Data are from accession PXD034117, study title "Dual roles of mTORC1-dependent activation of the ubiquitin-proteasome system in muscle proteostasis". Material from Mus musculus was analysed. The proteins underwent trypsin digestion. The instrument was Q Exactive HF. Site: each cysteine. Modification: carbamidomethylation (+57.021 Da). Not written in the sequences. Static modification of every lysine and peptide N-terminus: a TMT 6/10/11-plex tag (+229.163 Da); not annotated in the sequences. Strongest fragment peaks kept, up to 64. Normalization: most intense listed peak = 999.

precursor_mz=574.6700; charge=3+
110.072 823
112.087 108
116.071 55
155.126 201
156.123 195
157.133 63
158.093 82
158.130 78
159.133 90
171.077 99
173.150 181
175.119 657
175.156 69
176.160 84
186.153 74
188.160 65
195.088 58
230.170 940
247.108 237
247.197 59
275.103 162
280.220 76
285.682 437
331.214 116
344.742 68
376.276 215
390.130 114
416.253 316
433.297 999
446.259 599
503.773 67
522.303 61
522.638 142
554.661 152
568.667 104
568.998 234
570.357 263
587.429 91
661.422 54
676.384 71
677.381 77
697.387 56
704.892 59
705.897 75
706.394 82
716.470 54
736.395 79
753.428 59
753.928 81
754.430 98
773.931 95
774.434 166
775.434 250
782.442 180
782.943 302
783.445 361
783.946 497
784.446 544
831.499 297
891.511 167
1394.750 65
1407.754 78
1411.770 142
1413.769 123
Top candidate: KEDTEKER (confidence 90%)
Mods: only the fixed ones | Formula: C65[13C]12H131N16[15N]3O24 | Precursor mass error: -2.7 ppm | Bond coverage: 5 of 7 | Order not shown by the fragments: T4-E5, K6-E7
Peak identities: 112.087: R-NH3 immonium, 158.093: y1-NH3, 175.119: y1, 230.170: whole tag, 331.214: y3++, 416.253: b3++, 446.259: y5++, 503.773: y6++, 568.667: prec-H2O+++, 568.998: prec-NH3+++, 587.429: b1, 661.422: y3, 716.470: b2, 831.499: b3, 891.511: y5